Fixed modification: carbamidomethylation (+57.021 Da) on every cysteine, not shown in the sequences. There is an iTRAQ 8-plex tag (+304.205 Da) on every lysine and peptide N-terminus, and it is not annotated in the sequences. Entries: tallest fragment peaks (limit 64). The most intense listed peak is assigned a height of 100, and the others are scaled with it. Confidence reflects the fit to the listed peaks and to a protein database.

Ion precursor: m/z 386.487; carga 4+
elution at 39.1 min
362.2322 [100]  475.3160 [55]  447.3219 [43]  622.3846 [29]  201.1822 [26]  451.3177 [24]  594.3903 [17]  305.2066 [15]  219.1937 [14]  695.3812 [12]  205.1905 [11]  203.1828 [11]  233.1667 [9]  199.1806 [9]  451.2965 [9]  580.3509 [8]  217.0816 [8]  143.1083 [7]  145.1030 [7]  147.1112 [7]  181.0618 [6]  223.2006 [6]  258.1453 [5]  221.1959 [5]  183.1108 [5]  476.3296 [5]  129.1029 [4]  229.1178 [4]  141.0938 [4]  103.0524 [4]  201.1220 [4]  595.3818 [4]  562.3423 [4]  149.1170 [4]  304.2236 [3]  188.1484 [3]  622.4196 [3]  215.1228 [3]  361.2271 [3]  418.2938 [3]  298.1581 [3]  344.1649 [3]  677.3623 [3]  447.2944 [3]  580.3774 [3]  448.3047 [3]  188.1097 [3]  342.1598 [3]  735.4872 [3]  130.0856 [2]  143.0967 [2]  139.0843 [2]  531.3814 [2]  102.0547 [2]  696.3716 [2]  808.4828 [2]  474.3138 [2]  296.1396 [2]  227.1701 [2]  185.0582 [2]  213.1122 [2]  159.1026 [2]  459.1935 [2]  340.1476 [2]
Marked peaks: 451.32 y1 +K | 580.35 y2 +E | 695.38 y3 +D | 808.48 y4 +I | 362.23 b1 +G | 475.32 b2 +L | 622.38 b3 +F | 562.34 y2-H2O | 447.32 a2 | 594.39 a3 | 201.12 internal ID-CO | 229.12 internal ID | 102.05 imm E
Top hit: GLFIIDEK
Reliability: 0.99
Alternatives: -
PTMs: only the fixed ones | Formula: C58[13C]14H119N15[15N]2O19 | Calculated monoisotopic mass: 1541.9279 Da | Intensity explained: 54% | Bonds covered: 7 of 7 | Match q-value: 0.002 | Neutral mass: 1541.919 Da | Residues the ladder does not order: none

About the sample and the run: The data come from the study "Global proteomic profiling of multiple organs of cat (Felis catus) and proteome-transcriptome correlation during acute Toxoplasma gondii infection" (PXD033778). The analysed material came from Felis catus. Cleavage enzyme: trypsin. The measurements were made on TripleTOF 5600.